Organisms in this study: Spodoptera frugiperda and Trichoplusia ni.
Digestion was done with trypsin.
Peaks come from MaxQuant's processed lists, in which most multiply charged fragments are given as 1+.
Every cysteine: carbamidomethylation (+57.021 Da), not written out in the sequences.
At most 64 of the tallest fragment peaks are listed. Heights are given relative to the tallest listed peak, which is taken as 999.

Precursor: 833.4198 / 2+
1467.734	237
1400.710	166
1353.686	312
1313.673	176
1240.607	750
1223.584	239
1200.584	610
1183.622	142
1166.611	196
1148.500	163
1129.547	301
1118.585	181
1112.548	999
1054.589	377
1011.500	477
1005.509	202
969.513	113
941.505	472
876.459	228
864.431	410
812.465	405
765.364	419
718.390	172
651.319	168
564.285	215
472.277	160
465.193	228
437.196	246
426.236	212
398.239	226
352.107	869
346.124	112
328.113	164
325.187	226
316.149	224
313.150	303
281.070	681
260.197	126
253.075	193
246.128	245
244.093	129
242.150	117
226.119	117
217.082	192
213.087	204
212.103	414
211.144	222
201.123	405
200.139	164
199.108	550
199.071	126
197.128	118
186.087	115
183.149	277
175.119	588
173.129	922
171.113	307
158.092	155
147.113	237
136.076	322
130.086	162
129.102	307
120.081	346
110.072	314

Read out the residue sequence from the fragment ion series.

A neutral mass of 1664.825 Da follows from the precursor at m/z 833.4198 with charge 2+.

y ions in order from the C-terminus, measured from water plus a proton (19.018):
y1 175.119: +156.101 = R
y? 564.285: +389.166 = an unread stretch
y? 651.319: +87.034 = S
y? 765.364: +114.045 = N
y? 864.431: +99.067 = V
y? 1011.500: +147.069 = F
y? 1112.548: +101.048 = T
y? 1240.607: +128.059 = Q
y? 1353.686: +113.079 = L/I
y? 1467.734: +114.048 = N
What remains between the final y ion and the whole peptide (MH+)? 198.10 = tentatively P + T, order unknown

For the b series, read from the N-terminus and start from a proton (1.007):
b2 199.108: +198.101 = tentatively P + T, order unknown
b3 313.150: +114.042 = N
b4 426.236: +113.086 = L/I

These steps get as far as (198.101 Da)NLQTFVNS(389.166 Da)R, leaving the gaps open. L is written for L/I.

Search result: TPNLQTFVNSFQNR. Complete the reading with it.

Gap 198.101 -> TP (198.100)
Gap 389.166 -> FQN (389.170)
Total: 1664.827 Da calculated, 1664.825 Da from the precursor.

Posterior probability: 0.99
Fragment annotation: y1 at 175.119 | y4 at 564.285 | y5 at 651.319 | y6 at 765.364 | y7 at 864.431 | y8 at 1011.500 | y9 at 1112.548 | y10 at 1240.607 | y11 at 1353.686 | y12 at 1467.734 | b2 at 199.108 | b3 at 313.150 | b4 at 426.236 | y1-NH3 at 158.092 | y10-NH3 at 1223.584 | a2 at 171.113 | a4 at 398.239 | internal-PNL at 325.187 | imm F at 120.081